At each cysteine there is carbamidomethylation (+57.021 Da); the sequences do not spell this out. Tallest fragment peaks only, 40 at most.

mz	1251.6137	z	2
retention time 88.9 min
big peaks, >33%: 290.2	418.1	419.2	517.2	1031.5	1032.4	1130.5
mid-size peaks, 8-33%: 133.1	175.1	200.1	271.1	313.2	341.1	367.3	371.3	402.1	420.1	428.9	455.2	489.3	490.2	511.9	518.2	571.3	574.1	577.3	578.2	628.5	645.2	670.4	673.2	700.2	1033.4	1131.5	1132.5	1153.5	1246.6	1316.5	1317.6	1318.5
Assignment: CEQVGVDSVLVADVPVEESAPFR (confidence 0.99)
Mods: only the fixed ones
Elemental formula: C108H172N28O38S
Precursor error: +0.8 ppm
Bonds covered: 11 of 22
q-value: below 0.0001
Neutral mass: 2501.213 Da
Order taken from the database: C1-E2, D7-V11, A12-D13, P15-E18, A20-F22
Matched peaks:
y1	175.1
y4	490.2
y5	577.3
y9	1031.5
y10	1130.5
y12	1316.5
b2	290.2
b3	418.1
b4	517.2
b5	574.1
b6	673.2
y3-NH3	402.1
a1	133.1
a4	489.3
a6	645.2
y12 M+1	1317.6

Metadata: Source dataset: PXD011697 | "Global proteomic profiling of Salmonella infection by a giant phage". The sample material stems from Salmonella phage SPN3US. Recorded for this sample: material: cells; medium: M9CA medium with glucose. Protein digestion was performed with trypsin. The measurements were made on Orbitrap Fusion Lumos. Expect fragment mass errors of up to 0.5 m/z.